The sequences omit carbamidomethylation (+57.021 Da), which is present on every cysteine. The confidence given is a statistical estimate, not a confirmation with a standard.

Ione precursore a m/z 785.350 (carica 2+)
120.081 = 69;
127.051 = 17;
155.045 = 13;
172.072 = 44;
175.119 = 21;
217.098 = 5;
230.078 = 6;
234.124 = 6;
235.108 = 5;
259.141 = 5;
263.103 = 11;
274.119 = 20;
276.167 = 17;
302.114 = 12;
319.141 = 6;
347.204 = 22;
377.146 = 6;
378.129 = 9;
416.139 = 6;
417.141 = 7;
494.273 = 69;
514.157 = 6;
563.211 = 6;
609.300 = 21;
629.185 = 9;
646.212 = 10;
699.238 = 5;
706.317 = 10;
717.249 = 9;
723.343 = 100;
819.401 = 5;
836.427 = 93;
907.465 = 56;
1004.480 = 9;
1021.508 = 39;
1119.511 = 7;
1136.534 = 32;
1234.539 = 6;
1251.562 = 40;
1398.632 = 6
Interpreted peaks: y1 175.119 | y2 276.167 | y3 347.204 | y4 494.273 | y5 609.300 | y6 723.343 | y7 836.427 | y8 907.465 | y9 1021.508 | y10 1136.534 | y11 1251.562 | y12 1398.632 | b2 172.072 | b3 319.141 | y2-NH3 259.141 | y6-NH3 706.317 | y7-NH3 819.401 | y9-NH3 1004.480 | y10-NH3 1119.511 | y11-NH3 1234.539 | b2-NH3 155.045 | b3-NH3 302.114 | b4-NH3 417.141 | b6-NH3 646.212 | b7-NH3 717.249 | int(DN) 230.078 | int(FD-CO) 235.108 | int(FD) 263.103 | int(NFD) 377.146 | int(FDD) 378.129 | int(DDNA) 416.139 | imm. F 120.081
Possible peptides: {"GNFDDNAINDFATR": "99%"}
Molecular formula: C66H96N20O25
Matched intensity: 91%
Bonds covered: 12 of 13
Precursor neutral mass: 1568.685 Da
Order not shown by the fragments: G1-N2

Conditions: Sample origin: Homo sapiens. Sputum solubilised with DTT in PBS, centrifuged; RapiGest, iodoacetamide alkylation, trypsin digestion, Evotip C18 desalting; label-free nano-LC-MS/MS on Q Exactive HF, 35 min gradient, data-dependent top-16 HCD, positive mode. The digesting enzyme was trypsin. Analysis was carried out on Q Exactive HF.